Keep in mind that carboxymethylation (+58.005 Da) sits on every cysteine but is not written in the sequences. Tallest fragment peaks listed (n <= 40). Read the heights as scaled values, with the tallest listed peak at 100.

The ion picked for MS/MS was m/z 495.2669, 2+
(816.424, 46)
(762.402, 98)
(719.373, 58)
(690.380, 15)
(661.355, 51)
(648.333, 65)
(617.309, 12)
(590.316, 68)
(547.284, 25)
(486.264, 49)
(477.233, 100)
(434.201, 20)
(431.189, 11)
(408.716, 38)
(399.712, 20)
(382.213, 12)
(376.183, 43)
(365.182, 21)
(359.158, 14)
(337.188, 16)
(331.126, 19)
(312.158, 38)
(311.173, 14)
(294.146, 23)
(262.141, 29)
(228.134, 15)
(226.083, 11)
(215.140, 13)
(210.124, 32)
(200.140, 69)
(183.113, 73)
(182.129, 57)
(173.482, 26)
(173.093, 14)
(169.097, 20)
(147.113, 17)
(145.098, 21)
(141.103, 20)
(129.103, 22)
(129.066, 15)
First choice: QVTALTNDK
Chance of being right: 0.99
Modifications: none | Molecular formula: C41H72N12O16 | Backbone bonds with an ion: 7 of 8 | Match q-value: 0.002 | Source protein: Paramyosin (MEDL_24660, A0A8S3RM96) | Protein positions: 646-654 | Precursor neutral mass: 988.519 Da | Termini: one end was not made by the enzyme | Order not shown by the fragments: Q1-V2
Explained peaks:
(816.424, 46) <?>
(762.402, 98) <y7>
(719.373, 58) <?>
(690.380, 15) <?>
(661.355, 51) <y6>
(648.333, 65) <?>
(617.309, 12) <?>
(590.316, 68) <y5>
(547.284, 25) <?>
(486.264, 49) <precursor-H2O(2+)>
(477.233, 100) <y4>
(434.201, 20) <?>
(431.189, 11) <?>
(408.716, 38) <?>
(399.712, 20) <?>
(382.213, 12) <b4-H2O>
(376.183, 43) <y3>
(365.182, 21) <?>
(359.158, 14) <y3-NH3>
(337.188, 16) <?>
(331.126, 19) <int(TND)>
(312.158, 38) <b3-NH3>
(311.173, 14) <b3-H2O>
(294.146, 23) <?>
(262.141, 29) <y2>
(228.134, 15) <b2>
(226.083, 11) <?>
(215.140, 13) <int(LT)>
(210.124, 32) <b2-H2O>
(200.140, 69) <a2>
(183.113, 73) <?>
(182.129, 57) <?>
(173.482, 26) <?>
(173.093, 14) <int(TA)>
(169.097, 20) <?>
(147.113, 17) <y1>
(145.098, 21) <int(TA-CO)>
(141.103, 20) <?>
(129.103, 22) <y1-H2O>
(129.066, 15) <?>

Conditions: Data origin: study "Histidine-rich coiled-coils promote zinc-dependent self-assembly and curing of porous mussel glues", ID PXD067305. In terms of species, the sample is from Mytilus edulis. Proteins were subjected to digestion with trypsin. Instrument: Orbitrap Fusion.